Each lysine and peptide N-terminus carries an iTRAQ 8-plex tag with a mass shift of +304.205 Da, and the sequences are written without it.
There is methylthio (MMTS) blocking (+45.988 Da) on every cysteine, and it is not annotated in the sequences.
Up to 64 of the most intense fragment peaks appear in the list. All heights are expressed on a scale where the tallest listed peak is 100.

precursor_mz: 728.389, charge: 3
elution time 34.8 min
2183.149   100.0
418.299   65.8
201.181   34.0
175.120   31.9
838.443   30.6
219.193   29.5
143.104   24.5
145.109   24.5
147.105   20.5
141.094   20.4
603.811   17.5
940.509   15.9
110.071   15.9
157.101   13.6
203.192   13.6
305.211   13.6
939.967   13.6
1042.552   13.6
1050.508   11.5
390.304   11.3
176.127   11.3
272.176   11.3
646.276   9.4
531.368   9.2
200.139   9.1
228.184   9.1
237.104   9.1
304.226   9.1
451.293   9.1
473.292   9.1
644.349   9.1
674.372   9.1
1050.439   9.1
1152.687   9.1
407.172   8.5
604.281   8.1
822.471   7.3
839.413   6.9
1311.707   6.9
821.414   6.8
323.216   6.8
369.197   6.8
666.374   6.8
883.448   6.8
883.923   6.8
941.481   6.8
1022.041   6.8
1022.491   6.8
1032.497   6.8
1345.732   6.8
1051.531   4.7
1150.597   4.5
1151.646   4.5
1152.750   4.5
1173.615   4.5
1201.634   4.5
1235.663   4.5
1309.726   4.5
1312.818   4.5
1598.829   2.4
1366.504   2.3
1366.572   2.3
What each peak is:
175.120,y1 +R
644.349,y5
1050.508,y9
603.811,y10++ +R
418.299,b1 +L
1345.732,b9
821.414,y7-NH3
1032.497,y9-H2O
939.967,b14-NH3++
390.304,a1
2183.149,precursor
407.172,internal-PDGH
110.071,imm H
Matches:
1. LLETTDRPDGHQNNLR (0.90)
Mods: only the fixed ones
Molecular formula: C84[13C]7H151N30[15N]O31
Calculated mass: 2182.1397 Da
Bonds covered: 6 of 15
Residues whose order the peaks leave open: L2-D6, P8-D9, G10-H11, Q12-L15

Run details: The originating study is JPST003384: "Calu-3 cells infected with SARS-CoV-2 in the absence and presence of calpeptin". This sample is of Homo sapiens origin. Sample conditions: strain: Calu-3; material: cells. The protein sample was treated with trypsin for digestion. Measurements were performed with TripleTOF 5600 as the instrument.